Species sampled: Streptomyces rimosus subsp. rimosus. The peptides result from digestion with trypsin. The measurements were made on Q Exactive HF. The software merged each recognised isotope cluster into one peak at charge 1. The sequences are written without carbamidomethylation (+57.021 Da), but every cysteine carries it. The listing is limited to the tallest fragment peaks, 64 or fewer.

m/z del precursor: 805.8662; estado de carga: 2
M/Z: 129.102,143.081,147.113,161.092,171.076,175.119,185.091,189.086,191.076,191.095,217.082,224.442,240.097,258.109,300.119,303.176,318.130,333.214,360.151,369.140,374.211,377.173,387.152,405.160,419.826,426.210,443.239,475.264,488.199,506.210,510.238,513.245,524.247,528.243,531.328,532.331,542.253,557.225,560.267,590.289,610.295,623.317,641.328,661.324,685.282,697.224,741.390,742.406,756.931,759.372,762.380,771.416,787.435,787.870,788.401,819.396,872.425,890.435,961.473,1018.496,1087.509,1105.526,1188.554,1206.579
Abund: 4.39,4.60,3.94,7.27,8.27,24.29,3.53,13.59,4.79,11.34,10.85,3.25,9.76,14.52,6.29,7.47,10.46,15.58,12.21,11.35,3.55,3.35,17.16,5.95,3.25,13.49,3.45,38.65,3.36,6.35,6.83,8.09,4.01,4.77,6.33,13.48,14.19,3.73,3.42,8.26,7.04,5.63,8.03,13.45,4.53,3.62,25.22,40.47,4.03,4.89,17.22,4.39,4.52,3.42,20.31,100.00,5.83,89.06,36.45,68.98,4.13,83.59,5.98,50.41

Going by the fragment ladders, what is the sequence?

The precursor at m/z 805.8662 with charge 2+ has a neutral mass of 1609.718 Da.

y series, read from the C-terminus, beginning at water plus a proton (19.018):
y1 175.119: +156.101 = R
y? 303.176: +128.057 = a gap that fits Q, or A + G (order open)
y? 374.211: +71.035 = A
y? 475.264: +101.053 = T
y? 590.289: +115.025 = D
y? 661.324: +71.035 = A
y? 762.380: +101.056 = T
y? 819.396: +57.016 = G
y? 890.435: +71.039 = A
y? 961.473: +71.038 = A
y? 1018.496: +57.023 = G
y? 1105.526: +87.030 = S
y? 1206.579: +101.053 = T
Intact peptide (MH+) less the final y ion: 404.15 = a stretch that the mass alone does not identify

The b series is read from the N-terminus and starts from a proton (1.007):
b2 189.086: +188.079 = a gap that fits G + M, or S + T (order open)
b4 405.160: +216.074 = a gap that fits D + T, or E + S (order open)
b5 506.210: +101.050 = T

So far the sequence reads <188.079><216.074>TSGAAGTADTA<128.057>R, with masses in place of the unread parts.

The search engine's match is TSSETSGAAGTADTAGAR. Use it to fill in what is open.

188.079 Da is TS, whose residues add up to 188.080.
216.074 Da is SE, whose residues add up to 216.075.
128.057 Da is GA, whose residues add up to 128.059.
Whole peptide: calculated 1609.718 Da, measured 1609.718.

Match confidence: 99%
Marked peaks:
- 143.081: internal AA
- 161.092: a2
- 171.076: b2-18
- 175.119: y1
- 189.086: b2
- 217.082: internal SE
- 258.109: b3-18
- 300.119: internal SET-18
- 303.176: y3
- 318.130: internal SET
- 374.211: y4
- 387.152: b4-18
- 405.160: b4
- 475.264: y5
- 488.199: b5-18
- 506.210: b5
- 590.289: y6
- 661.324: y7
- 762.380: y8
- 819.396: y9
- 872.425: y10-18
- 890.435: y10
- 961.473: y11
- 1018.496: y12
- 1087.509: y13-18
- 1105.526: y13
- 1188.554: y14-18
- 1206.579: y14